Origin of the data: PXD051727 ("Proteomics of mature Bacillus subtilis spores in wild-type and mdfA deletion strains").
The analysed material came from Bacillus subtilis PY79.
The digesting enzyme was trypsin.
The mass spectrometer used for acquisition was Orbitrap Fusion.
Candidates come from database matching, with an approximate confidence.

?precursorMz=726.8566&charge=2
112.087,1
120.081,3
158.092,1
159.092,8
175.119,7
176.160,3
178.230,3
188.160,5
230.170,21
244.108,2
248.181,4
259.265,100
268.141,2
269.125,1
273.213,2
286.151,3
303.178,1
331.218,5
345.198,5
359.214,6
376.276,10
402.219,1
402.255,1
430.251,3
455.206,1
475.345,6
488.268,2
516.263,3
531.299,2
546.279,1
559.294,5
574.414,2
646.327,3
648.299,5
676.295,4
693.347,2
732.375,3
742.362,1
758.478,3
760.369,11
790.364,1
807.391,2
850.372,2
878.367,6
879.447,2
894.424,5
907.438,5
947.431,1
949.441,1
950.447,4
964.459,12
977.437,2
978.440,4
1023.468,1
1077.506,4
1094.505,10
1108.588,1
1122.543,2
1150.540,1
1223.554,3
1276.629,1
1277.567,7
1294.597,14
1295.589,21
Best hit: (tmt)-EAESNFGWQR (confidence 99%)
PTMs: a TMT 6/10/11-plex tag on the N-terminus | Monoisotopic mass: 1451.6996 Da | Share of listed intensity explained: 36% | Backbone bonds with an ion: 9 of 9 | From protein: Spore coat protein SA (cotSA, P46915) | Location: 355-364 | Taxon: Bacillus subtilis | Residues the ladder does not order: none
Ion assignments: cleaved tag (230.170), b7 (964.459), b5 (760.369), y9 (1094.505), imm(W) (159.092), y1 (175.119), b1 (359.214), b3 (559.294), y7 (894.424), b6 (907.438), a1 (331.218), b4 (646.327), imm(F) (120.081), a5 (732.375), b2 (430.251), y2-NH3 (286.151), a6 (879.447), a8 (1122.543), a3 (531.299), y5 (693.347), y6 (807.391), b5-H2O (742.362), y8 (1023.468), y4 (546.279), b7-NH3 (947.431), a2 (402.255), imm(R-NH3) (112.087), b8 (1150.540), y6-NH3 (790.364), y2 (303.178), y1-NH3 (158.092)